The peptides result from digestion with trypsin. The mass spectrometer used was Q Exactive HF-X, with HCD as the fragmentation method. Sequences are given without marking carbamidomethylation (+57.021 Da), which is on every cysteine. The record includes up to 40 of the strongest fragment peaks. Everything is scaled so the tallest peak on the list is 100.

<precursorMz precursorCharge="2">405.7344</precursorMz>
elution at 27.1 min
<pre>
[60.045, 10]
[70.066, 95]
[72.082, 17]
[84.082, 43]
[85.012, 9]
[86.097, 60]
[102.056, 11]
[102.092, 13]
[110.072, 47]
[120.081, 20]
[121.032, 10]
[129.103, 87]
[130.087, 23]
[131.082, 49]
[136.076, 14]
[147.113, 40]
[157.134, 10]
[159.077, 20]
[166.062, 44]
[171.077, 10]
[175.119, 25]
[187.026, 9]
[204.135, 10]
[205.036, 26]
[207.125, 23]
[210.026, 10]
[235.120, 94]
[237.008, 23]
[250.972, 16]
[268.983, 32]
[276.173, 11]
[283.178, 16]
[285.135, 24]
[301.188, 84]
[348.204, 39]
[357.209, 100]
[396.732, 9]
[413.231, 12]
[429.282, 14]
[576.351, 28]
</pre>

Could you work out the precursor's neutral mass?
Take the m/z, subtract 1.00728, multiply what remains by 2, and you get 809.454 Da.

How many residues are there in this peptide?
Peptide length = 7 residues.

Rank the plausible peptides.
PHFKPGK, firm

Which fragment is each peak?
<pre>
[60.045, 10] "?"
[70.066, 95] "P immonium"
[72.082, 17] "?"
[84.082, 43] "K-NH3 immonium"
[85.012, 9] "?"
[86.097, 60] "?"
[102.056, 11] "?"
[102.092, 13] "?"
[110.072, 47] "H immonium"
[120.081, 20] "F immonium"
[121.032, 10] "?"
[129.103, 87] "y1-H2O"
[130.087, 23] "y1-NH3"
[131.082, 49] "?"
[136.076, 14] "?"
[147.113, 40] "y1"
[157.134, 10] "?"
[159.077, 20] "?"
[166.062, 44] "?"
[171.077, 10] "?"
[175.119, 25] "?"
[187.026, 9] "?"
[204.135, 10] "y2"
[205.036, 26] "?"
[207.125, 23] "a2"
[210.026, 10] "?"
[235.120, 94] "b2"
[237.008, 23] "?"
[250.972, 16] "?"
[268.983, 32] "?"
[276.173, 11] "internal-FK"
[283.178, 16] "y3-H2O"
[285.135, 24] "internal-HF"
[301.188, 84] "y3"
[348.204, 39] "?"
[357.209, 100] "y6++"
[396.732, 9] "precursor-H2O++"
[413.231, 12] "internal-HFK"
[429.282, 14] "y4"
[576.351, 28] "y5"
</pre>

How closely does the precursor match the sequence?
The mass error is -0.7 ppm, as the calculated m/z is 405.7347.

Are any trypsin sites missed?
Zero.